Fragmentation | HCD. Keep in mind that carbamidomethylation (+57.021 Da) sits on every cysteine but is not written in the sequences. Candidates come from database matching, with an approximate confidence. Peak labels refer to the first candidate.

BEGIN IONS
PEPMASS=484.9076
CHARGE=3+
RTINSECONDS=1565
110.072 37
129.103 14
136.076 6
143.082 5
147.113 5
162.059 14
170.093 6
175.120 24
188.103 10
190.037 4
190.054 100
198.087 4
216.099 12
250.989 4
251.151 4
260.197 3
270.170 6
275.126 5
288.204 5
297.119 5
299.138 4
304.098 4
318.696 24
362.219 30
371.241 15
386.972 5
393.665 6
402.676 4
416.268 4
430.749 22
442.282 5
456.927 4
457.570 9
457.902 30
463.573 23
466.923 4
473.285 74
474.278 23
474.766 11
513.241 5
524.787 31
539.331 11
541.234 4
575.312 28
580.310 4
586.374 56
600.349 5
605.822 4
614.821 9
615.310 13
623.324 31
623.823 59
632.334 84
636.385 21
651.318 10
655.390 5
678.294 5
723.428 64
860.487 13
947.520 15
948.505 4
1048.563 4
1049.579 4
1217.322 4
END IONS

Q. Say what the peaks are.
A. y1+ (175.120) | y2+ (288.204) | y3+ (416.268) | y4+ (473.285) | y5+ (586.374) | y6+ (723.428) | y6++ (362.219) | y7+ (860.487) | y7++ (430.749) | y8+ (947.520) | y9+ (1048.563) | y9++ (524.787) | y10++ (575.312) | y11++ (632.334) | b1+ (190.054) | b2+ (304.098) | y11-H2O++ (623.324) | y11-NH3++ (623.823) | a1+ (162.059) | prec-CH4SO+++ (463.573) | internal NT-CO (188.103) | internal NT-H2O (198.087) | internal NT (216.099) | internal HI (251.151) | internal HH (275.126) | immonium H (110.072)

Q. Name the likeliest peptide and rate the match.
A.
1. [Acetyl]-M[Oxidation]NTTSHHIGQLR (0.99)

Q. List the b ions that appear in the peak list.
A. b1 and b2.

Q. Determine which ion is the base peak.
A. The m/z 190.054 peak is b1+, meaning the first residue (M), charge 1+.